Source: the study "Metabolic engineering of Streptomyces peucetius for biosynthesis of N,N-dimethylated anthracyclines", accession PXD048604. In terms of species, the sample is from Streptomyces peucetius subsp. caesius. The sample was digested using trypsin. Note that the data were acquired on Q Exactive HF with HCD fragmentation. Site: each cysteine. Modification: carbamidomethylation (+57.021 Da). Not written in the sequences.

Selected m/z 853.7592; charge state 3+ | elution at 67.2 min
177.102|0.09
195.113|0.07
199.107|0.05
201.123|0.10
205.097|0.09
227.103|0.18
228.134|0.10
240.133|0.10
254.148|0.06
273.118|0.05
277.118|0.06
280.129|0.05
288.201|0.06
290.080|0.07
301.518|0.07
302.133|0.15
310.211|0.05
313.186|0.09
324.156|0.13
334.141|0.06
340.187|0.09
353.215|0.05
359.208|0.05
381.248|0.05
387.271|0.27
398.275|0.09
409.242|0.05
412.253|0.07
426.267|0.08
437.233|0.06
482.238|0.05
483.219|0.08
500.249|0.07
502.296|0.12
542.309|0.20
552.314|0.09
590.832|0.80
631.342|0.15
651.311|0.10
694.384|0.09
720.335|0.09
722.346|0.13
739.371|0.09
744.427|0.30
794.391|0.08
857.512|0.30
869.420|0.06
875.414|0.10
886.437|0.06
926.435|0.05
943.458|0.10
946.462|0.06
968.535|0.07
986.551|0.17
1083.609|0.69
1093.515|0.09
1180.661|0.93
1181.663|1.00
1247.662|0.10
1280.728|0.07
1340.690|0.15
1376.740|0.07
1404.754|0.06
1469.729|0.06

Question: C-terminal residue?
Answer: Arginine, R.

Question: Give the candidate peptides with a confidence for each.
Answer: LNTGNPAAFGFECPPEILEDVLR
Probability: 99%

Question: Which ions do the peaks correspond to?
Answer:
ion	m/z
internal-FG-CO	177.102
internal-PP	195.113
internal-PE-CO	199.107
internal-FG	205.097
internal-PE	227.103
b2	228.134
internal-PAA	240.133
internal-NTG	273.118
internal-FE	277.118
y2	288.201
internal-EC	290.080
internal-PPE	324.156
internal-GFE	334.141
internal-PEI	340.187
y3	387.271
b5-H2O	482.238
b5-NH3	483.219
b5	500.249
y4	502.296
y9 2+	542.309
y10 2+	590.832
y5	631.342
b7-NH3	651.311
b8-NH3	722.346
b8	739.371
y6	744.427
y7	857.512
b9-NH3	869.420
b9	886.437
b10-NH3	926.435
b10	943.458
y16 2+	946.462
y8-H2O	968.535
y8	986.551
y9	1083.609
y10	1180.661
y10 M+1	1181.663
y11	1340.690
y12	1469.729

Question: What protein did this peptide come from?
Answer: alanine transaminase (OGH68_23330, A0ABY6IAT2), residues 37 to 59.